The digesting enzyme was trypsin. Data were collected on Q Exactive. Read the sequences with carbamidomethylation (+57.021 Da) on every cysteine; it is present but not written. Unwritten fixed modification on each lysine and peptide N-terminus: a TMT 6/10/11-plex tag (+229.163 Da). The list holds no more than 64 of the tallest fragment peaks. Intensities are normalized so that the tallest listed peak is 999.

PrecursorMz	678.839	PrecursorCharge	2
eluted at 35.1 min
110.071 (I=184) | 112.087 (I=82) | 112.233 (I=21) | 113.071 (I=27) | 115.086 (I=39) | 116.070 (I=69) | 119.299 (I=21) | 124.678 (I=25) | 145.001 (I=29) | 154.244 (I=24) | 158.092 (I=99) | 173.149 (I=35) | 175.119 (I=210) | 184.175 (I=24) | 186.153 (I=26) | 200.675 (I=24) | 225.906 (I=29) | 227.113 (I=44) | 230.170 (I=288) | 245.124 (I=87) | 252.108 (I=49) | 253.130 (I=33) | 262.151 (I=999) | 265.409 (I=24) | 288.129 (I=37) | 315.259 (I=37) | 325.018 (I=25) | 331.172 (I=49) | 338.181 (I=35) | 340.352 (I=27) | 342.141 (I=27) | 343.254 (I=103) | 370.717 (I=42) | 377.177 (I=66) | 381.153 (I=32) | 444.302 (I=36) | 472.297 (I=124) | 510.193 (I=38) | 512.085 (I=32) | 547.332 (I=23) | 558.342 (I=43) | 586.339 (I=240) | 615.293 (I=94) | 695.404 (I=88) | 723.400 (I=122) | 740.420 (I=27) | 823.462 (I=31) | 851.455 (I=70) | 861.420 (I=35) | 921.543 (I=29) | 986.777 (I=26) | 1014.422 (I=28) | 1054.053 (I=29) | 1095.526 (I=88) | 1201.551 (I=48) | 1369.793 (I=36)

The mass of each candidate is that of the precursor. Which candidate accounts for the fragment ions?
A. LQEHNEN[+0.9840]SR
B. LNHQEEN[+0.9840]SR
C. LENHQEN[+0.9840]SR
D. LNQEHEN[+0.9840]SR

C, i.e. LENHQEN[+0.9840]SR. b and y ions matched in the spectrum: 7 for A, 7 for B, 10 for C and 7 for D.

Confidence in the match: near certain
Interpreted peaks: {"110.071": "Imm-H", "112.087": "Imm-R-NH3", "158.092": "y1-NH3+", "175.119": "y1+", "230.170": "cleaved tag", "245.124": "y2-NH3+", "252.108": "internal-NH", "262.151": "y2+", "315.259": "a1+", "343.254": "b1+", "377.177": "y3+", "381.153": "internal-ENH", "444.302": "a2+", "472.297": "b2+", "510.193": "internal-HQEN[+0.9840]", "558.342": "a3+", "586.339": "b3+", "695.404": "a4+", "723.400": "b4+", "823.462": "a5+", "851.455": "b5+", "1014.422": "y8+", "1095.526": "b7+"}